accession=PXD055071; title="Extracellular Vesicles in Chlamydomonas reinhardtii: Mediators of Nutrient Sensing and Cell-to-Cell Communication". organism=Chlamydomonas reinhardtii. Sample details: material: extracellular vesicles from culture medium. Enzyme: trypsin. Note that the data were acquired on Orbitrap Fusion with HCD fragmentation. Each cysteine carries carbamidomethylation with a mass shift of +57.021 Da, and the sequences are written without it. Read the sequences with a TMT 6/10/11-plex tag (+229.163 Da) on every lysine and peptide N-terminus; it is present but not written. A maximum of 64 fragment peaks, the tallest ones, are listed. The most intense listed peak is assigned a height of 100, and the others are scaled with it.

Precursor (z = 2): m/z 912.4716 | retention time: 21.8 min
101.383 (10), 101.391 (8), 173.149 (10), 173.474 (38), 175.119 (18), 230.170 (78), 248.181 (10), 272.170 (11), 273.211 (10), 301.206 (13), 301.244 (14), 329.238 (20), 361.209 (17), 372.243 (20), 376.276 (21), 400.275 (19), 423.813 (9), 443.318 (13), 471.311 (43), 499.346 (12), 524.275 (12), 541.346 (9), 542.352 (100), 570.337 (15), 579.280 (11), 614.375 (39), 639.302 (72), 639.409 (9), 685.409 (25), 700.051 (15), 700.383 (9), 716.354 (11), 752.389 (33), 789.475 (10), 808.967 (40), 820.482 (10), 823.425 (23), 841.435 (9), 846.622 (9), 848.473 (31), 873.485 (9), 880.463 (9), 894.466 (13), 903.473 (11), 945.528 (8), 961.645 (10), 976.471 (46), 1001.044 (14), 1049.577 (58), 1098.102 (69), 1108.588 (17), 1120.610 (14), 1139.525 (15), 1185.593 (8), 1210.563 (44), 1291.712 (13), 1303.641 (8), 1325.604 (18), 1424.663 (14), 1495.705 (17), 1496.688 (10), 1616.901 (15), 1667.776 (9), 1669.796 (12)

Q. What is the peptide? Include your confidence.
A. VAVDAYPYPVGQCR (prob. 99%)

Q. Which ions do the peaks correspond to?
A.
175.119  y1
230.170  tag ion
301.244  a1
329.238  b1
400.275  b2
499.346  b3
614.375  b4
685.409  b5
716.354  y6
820.482  a6
848.473  b6
903.473  precursor-H2O(2+)
945.528  b7
976.471  y8
1108.588  b8
1139.525  y9
1210.563  y10
1325.604  y11
1424.663  y12
1495.705  y13

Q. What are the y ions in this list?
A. y1, y6, y8, y9, y10, y11, y12 and y13.

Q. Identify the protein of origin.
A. Mastigoneme-like protein (Q8LRM7), residues 1208 to 1221; the same sequence is also encoded elsewhere (other genes: 1).

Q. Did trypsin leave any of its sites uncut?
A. No.

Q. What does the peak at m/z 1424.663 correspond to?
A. m/z 1424.663 is assigned as y12, that is, the last 12 residues (VDAYPYPVGQCR), charge 1+.